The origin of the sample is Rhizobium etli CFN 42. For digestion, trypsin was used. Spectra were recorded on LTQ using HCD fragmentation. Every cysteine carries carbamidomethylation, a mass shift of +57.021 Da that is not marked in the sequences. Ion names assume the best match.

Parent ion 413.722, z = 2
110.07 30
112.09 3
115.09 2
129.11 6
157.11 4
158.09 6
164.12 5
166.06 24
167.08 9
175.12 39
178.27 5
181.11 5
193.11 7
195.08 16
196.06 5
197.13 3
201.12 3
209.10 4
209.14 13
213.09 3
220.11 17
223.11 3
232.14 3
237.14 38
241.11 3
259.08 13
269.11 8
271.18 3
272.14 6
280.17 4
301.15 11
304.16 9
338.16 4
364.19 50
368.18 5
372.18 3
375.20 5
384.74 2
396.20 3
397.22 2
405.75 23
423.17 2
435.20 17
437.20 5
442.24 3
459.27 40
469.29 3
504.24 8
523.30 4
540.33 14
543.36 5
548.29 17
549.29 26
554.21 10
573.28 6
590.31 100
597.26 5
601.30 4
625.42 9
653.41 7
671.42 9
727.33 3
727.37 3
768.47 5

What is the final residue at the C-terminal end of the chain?
Arginine, R.

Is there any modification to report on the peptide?
The answer is no.

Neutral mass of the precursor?
The calculation (m/z − 1.00728) × 2 returns 825.429 Da.

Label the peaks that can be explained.
175.12 -> y1 +R; 459.27 -> y4 +GLN; 590.31 -> y5 +M; 727.37 -> y6 +H; 364.19 -> y6^2; 237.14 -> b2 +VH; 368.18 -> b3 +M; 157.11 -> y1-18; 158.09 -> y1-17; 272.14 -> y2-17; 442.24 -> y4-17; 573.28 -> y5-17; 209.14 -> a2; 241.11 -> internal HM-28; 269.11 -> internal HM; 110.07 -> imm(H); 112.09 -> imm(R-17)

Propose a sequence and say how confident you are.
VHMGLNR
Assignment confidence: good, 95%
Probably co-isolated: RQALAIR/2 at m/z 414.26, with 469.29 -> b4; 540.33 -> b5; 543.36 -> y5; 653.41 -> b6; 671.42 -> y6